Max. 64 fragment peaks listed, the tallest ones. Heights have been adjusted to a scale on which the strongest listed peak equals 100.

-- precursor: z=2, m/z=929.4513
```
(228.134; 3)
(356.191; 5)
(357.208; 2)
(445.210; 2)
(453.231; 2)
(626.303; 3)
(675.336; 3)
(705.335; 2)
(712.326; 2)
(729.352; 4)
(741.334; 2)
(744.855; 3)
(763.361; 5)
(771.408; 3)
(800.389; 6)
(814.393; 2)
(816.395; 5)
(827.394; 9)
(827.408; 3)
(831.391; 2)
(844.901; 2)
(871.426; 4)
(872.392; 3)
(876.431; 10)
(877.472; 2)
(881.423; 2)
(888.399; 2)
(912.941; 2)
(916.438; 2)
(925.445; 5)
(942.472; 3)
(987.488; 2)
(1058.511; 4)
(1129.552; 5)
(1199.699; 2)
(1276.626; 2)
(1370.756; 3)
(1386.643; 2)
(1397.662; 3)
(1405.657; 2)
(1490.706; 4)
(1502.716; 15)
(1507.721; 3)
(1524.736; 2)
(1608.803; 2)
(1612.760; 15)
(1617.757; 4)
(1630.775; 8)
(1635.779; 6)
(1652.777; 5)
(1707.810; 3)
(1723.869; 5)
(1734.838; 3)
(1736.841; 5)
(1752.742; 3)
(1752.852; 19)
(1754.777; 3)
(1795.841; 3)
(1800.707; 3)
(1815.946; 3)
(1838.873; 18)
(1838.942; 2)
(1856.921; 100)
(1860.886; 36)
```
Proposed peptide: VQQPEFAAAKDGYTFVS (99%)
Elemental formula: C85H124N20O27 | Precursor error: -3.5 ppm | Bond coverage: 10 of 16 | Protein match: Isocitrate lyase (aceA, P0A9G6) | Species: Escherichia coli | Measured neutral mass: 1856.888 Da | Termini: one end was not made by the enzyme
Assigned peaks:
```
(228.134; 3) b2
(356.191; 5) b3
(357.208; 2) ?
(445.210; 2) PEFA internal
(453.231; 2) y4
(626.303; 3) ?
(675.336; 3) ?
(705.335; 2) ?
(712.326; 2) b6-NH3
(729.352; 4) b6
(741.334; 2) ?
(744.855; 3) b14-H2O(2+)
(763.361; 5) ?
(771.408; 3) ?
(800.389; 6) b7
(814.393; 2) ?
(816.395; 5) ?
(827.394; 9) b15(2+)
(827.408; 3) ?
(831.391; 2) ?
(844.901; 2) ?
(871.426; 4) b8
(872.392; 3) ?
(876.431; 10) ?
(877.472; 2) ?
(881.423; 2) ?
(888.399; 2) ?
(912.941; 2) ?
(916.438; 2) y8
(925.445; 5) b9-NH3
(942.472; 3) b9
(987.488; 2) y9
(1058.511; 4) y10
(1129.552; 5) y11
(1199.699; 2) ?
(1276.626; 2) y12
(1370.756; 3) ?
(1386.643; 2) ?
(1397.662; 3) ?
(1405.657; 2) b13
(1490.706; 4) ?
(1502.716; 15) y14
(1507.721; 3) ?
(1524.736; 2) ?
(1608.803; 2) ?
(1612.760; 15) y15-H2O
(1617.757; 4) ?
(1630.775; 8) y15
(1635.779; 6) b15-H2O
(1652.777; 5) ?
(1707.810; 3) ?
(1723.869; 5) ?
(1734.838; 3) b16-H2O
(1736.841; 5) ?
(1752.742; 3) ?
(1752.852; 19) b16
(1754.777; 3) ?
(1795.841; 3) ?
(1800.707; 3) ?
(1815.946; 3) ?
(1838.873; 18) ?
(1838.942; 2) ?
(1856.921; 100) ?
(1860.886; 36) ?
```

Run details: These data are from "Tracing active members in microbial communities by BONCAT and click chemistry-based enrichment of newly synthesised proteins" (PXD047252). Organisms in this study: Saccharomyces cerevisiae and Escherichia coli str. K-12 substr. W3110. The digestion used trypsin. MS/MS acquired on Bruker Daltonics timsTOF series.